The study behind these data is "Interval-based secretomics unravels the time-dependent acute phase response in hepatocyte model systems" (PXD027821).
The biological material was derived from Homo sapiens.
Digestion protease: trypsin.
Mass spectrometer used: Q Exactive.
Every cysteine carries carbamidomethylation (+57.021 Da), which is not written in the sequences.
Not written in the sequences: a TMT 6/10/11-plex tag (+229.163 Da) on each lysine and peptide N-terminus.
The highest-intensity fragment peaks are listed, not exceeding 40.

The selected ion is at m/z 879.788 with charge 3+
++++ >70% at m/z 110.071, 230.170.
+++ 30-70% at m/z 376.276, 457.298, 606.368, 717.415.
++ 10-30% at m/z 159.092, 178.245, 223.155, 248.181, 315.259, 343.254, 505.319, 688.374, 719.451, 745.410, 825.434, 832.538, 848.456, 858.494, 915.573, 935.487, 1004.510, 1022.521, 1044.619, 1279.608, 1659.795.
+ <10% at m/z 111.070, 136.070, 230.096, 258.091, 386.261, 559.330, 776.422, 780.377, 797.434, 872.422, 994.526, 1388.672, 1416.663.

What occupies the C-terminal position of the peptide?
Lysine (K).

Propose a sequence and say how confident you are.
{"INPYMSSPCHIEM[Oxidation]ILTEK": "99%"}

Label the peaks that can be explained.
110.071 immonium H
230.096 internal-PC-CO
230.170 tag ion
258.091 internal-PC
315.259 a1
343.254 b1
376.276 y1
457.298 b2
505.319 y2
606.368 y3
717.415 b4
719.451 y4
832.538 y5
848.456 b5
915.573 y6-CH4SO
935.487 b6
994.526 a7
1004.510 b7-H2O
1022.521 b7
1044.619 y7-CH4SO
1279.608 b9
1388.672 a10
1416.663 b10

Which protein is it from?
Large ribosomal subunit protein uL22 (RPL17, P18621), residues 136 to 153.